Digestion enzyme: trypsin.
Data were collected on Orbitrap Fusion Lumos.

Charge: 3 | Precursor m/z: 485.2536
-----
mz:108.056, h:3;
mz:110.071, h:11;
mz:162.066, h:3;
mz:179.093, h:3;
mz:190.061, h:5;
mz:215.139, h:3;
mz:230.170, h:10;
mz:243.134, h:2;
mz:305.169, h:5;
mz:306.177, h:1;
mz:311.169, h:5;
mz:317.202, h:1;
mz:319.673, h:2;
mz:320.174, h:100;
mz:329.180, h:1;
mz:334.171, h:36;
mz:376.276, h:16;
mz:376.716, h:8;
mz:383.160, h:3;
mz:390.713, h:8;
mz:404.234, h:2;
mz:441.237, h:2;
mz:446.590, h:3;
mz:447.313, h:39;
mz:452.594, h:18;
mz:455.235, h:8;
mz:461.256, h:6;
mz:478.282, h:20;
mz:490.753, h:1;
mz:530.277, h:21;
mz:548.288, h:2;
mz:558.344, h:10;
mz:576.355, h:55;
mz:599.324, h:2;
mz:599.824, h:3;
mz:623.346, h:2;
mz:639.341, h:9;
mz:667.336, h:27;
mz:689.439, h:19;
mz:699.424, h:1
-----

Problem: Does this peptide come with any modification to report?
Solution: Affirmative: a TMT 6/10/11-plex tag on the N-terminus, phosphorylation on S4 and a TMT 6/10/11-plex tag on K9.

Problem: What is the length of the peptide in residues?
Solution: Residues: 9.

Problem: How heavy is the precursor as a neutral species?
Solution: 1452.739 Da, i.e. (m/z − 1.00728) × 3.

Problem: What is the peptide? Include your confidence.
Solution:
* (tmt)-SSGS(ph)HLEAK(tmt) | very high, 99%

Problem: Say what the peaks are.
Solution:
376.276	y1
447.313	y2
576.355	y3
689.439	y4
317.202	b1
404.234	b2
461.256	b3
383.160	b5++
558.344	y3-H2O
530.277	b4-H3PO4
667.336	b5-H3PO4
334.171	b5-H3PO4++
390.713	b6-H3PO4++
455.235	b7-H3PO4++
490.753	b8-H3PO4++
452.594	precursor-H3PO4+++
215.139	int LE-CO
243.134	int LE
110.071	immonium H
230.170	intact tag

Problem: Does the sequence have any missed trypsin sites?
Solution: There are none.